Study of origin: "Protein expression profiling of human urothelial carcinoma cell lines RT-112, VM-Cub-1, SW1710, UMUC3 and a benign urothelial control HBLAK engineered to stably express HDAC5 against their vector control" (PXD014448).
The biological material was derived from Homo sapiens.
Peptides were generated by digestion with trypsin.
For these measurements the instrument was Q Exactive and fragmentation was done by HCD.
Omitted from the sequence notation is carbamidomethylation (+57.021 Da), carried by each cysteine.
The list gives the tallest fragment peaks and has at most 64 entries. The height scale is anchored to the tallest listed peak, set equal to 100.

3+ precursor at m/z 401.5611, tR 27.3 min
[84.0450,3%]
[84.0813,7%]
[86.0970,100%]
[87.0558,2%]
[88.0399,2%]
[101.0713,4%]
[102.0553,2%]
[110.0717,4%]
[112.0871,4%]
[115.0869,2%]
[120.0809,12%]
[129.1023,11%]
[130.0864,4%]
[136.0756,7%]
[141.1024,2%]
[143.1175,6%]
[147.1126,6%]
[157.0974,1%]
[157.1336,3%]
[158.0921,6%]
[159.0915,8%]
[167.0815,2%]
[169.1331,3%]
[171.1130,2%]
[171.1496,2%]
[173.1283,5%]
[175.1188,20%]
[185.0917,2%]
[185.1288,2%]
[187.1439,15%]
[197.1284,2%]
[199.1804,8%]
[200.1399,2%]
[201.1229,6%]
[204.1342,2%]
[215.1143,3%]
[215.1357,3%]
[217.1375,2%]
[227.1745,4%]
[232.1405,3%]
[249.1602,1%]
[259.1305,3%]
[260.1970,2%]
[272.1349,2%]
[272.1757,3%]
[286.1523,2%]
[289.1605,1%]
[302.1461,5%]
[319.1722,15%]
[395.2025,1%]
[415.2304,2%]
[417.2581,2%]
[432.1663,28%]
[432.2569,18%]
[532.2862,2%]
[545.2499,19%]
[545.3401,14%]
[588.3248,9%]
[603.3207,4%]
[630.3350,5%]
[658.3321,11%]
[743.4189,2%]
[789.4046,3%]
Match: RCDIIIISGR (confidence 0.99)
PTMs: only the fixed ones | Calculated mass: 1201.6601 Da | Precursor mass error: +1.1 ppm | Explained intensity: 63% | Cleavages seen: 7 of 9 | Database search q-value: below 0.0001 | Organism: Homo sapiens | Precursor neutral mass: 1201.661 Da
What each peak is: imm. L/I = 86.0970 | imm. D = 88.0399 | imm. R-NH3 = 112.0871 | y1-NH3 = 158.0921 | int(IS-CO) = 173.1283 | y1 = 175.1188 | int(II-CO) = 199.1804 | int(IS) = 201.1229 | y2-NH3 = 215.1143 | int(II) = 227.1745 | y2 = 232.1405 | y3-NH3 = 302.1461 | y3 = 319.1722 | y4-NH3 = 415.2304 | b3 = 432.1663 | y4 = 432.2569 | b4 = 545.2499 | y5 = 545.3401 | a5 = 630.3350 | b5 = 658.3321